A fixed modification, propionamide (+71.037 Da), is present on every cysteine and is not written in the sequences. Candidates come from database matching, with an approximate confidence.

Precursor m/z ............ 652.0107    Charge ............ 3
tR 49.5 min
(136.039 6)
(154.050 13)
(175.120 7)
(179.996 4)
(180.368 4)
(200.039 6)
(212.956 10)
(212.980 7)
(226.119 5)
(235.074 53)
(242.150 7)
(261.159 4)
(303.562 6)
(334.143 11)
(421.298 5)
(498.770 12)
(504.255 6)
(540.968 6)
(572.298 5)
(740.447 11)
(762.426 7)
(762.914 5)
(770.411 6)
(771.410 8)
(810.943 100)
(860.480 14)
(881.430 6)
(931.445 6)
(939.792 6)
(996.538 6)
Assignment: SM(ox)VPAVQQELDARPQLR (0.90)
Modified residues: oxidation on M2 | Matched intensity: 63% | Bonds covered: 5 of 16 | Source protein: Isochorismatase domain-containing protein 2 (ISOC2, Q32KX0) | Residues: 85-101 | Protein's organism: Bos taurus | Precursor neutral mass: 1953.010 Da | Specificity: one end was not made by the enzyme | Order taken from the database: S1-M2, A5-D11, A12-L16
Matched peaks: 175.12 (y1), 226.12 (internal PQ), 235.07 (b2), 242.15 (internal QL), 334.14 (b3), 540.97 (y14+++), 740.45 (y6), 762.43 (y13++), 810.94 (y14++), 860.48 (y15++)

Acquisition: Sampled organism(s): Bos taurus. The sample: strain: German Holstein; material: kidney cortex and medulla; medium: total mixed ration, 15% crude protein. The proteins underwent trypsin digestion. Instrument of acquisition: Q Exactive HF.